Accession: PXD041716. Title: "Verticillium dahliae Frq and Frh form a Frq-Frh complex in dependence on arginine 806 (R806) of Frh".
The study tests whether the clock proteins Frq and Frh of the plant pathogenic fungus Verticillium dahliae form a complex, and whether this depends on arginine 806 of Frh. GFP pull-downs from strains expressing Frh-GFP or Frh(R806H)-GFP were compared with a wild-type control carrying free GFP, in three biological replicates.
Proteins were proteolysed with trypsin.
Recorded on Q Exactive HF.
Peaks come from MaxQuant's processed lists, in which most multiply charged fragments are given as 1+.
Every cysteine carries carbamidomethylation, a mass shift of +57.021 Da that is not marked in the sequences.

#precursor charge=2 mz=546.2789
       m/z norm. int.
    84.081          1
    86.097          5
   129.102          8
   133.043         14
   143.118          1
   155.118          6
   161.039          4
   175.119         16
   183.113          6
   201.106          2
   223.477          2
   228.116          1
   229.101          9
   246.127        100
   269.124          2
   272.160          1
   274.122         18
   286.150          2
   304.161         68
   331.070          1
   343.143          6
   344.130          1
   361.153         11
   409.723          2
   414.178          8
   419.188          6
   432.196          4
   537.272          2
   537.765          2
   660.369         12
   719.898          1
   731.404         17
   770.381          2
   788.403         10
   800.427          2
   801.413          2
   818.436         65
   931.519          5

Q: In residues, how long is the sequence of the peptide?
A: Residues: 9.

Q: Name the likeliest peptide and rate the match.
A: CLSAIKDER, 99%

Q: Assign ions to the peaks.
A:
y1	175.119
y2	304.161
y3	419.188
y5	660.369
y6	731.404
y7	818.436
y7 2+	409.723
y8	931.519
b2	274.122
b3	361.153
b4	432.196
b7	788.403
y2-H2O	286.150
y7-H2O	800.427
y7-NH3	801.413
b3-H2O	343.143
b4-H2O	414.178
b7-H2O	770.381
a1	133.043
a2	246.127
precursor-H2O 2+	537.272
precursor-NH3 2+	537.765
internal LSA	272.160
Imm-K-NH3	84.081
Imm-L/I	86.097

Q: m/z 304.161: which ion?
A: You are looking at y2 at m/z 304.161, which corresponds to the last 2 residues (ER), charge 1+.

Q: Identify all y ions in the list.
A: y1, y2, y3, y5, y6, y7 and y8.

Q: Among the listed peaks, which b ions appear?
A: b2, b3, b4 and b7.

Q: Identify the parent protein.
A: 6-phosphogluconate dehydrogenase, decarboxylating (VDGE_04413, A0A444S3I9), residues 318 to 326; the same sequence is also encoded elsewhere (other genes: 1).